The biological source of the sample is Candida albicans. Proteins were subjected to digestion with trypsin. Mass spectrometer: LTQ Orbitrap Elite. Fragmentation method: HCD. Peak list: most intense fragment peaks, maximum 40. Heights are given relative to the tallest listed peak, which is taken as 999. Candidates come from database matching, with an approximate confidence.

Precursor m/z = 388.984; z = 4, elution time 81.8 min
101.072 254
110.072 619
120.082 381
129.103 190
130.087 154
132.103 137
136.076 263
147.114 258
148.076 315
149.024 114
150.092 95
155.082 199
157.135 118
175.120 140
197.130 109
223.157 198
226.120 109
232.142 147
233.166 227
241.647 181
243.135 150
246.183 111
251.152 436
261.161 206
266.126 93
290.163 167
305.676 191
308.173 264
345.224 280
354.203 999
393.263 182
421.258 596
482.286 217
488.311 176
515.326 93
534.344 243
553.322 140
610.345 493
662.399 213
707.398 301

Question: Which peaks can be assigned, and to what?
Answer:
ion	m/z
y1	175.12
y2	232.14
y3	345.22
y4	482.29
y4++	241.65
y5	553.32
y6	610.35
y6++	305.68
y7	707.40
y7++	354.20
b2	251.15
b3	308.17
b4	421.26
b5	534.34
b6	662.40
b3-H2O	290.16
a2	223.16
a4	393.26
internal-PG	155.08
internal-APG	226.12
internal-GAH	266.13
imm. Q	101.07
imm. H	110.07

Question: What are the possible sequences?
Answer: HLGLLQLAPGAHLGR (confidence 99%)